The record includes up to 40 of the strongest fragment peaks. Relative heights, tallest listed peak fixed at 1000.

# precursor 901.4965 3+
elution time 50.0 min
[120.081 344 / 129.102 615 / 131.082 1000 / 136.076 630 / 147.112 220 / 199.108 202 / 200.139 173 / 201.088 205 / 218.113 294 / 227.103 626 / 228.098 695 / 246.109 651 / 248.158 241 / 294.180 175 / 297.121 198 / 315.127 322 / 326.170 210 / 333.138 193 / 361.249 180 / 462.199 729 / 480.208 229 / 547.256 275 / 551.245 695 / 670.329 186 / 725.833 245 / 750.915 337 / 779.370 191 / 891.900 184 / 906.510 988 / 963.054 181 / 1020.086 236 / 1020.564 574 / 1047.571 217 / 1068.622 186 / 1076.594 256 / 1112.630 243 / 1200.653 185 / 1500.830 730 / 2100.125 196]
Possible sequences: {"[Carbamidomethyl]-TSSFALNLPTLPEVKFPEVDVLTK": "75%", "none of these": "25%"}
Fragment ions:
- imm F, 120.081
- y1-H2O, 129.102
- a1, 131.082
- y1, 147.112
- PT internal, 199.108
- a2, 218.113
- PE internal, 227.103
- b2-H2O, 228.098
- b2, 246.109
- y2, 248.158
- b3-H2O, 315.127
- PEV internal, 326.170
- b3, 333.138
- y3, 361.249
- b4-H2O, 462.199
- b4, 480.208
- b5, 551.245
- y13++, 750.915
- y16++, 906.510
- y17++, 963.054
- y18++, 1020.086
- y9, 1047.571
- y13, 1500.830

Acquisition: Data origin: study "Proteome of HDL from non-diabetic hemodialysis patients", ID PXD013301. The sample comes from Homo sapiens. Sample conditions: material: HDL from plasma; clinical group: hemodialysis, non-diabetic. Digested with trypsin. The mass spectrometer was Q Exactive.